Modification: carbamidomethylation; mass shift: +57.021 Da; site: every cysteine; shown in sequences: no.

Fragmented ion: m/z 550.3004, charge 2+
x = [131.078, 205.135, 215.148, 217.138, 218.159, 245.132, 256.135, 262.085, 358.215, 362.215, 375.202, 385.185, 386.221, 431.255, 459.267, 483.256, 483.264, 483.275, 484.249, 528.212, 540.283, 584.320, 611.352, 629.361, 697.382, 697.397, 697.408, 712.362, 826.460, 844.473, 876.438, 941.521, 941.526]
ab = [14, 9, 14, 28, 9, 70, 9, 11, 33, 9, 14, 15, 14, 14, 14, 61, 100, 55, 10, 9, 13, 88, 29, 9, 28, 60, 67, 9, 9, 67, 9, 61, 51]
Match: SAPFLTPGPGR
Reliability: confident, 99%
Mods: none; Formula: C50H78N14O14; Cleavages seen: 6 of 10; Protein: Ciliary microtubule associated protein 1B (CIMAP1B, H2RDM8); Taxon: Pan troglodytes; Measured neutral mass: 1098.586 Da; Residues whose order the peaks leave open: S1-A2, G8-R11
Fragment matches:
386.221 → y4
483.264 → y5
584.320 → y6
697.397 → y7
844.473 → y8
941.521 → y9
826.460 → y8-H2O
385.185 → b4-H2O
358.215 → internal-PFL

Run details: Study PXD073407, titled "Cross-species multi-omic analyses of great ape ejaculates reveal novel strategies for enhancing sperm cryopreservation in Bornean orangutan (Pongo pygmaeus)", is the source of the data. Species listed for the study: Pan troglodytes and Pongo pygmaeus. The sample: material: sperm cells. Cleavage enzyme: trypsin. Instrument: Orbitrap Fusion.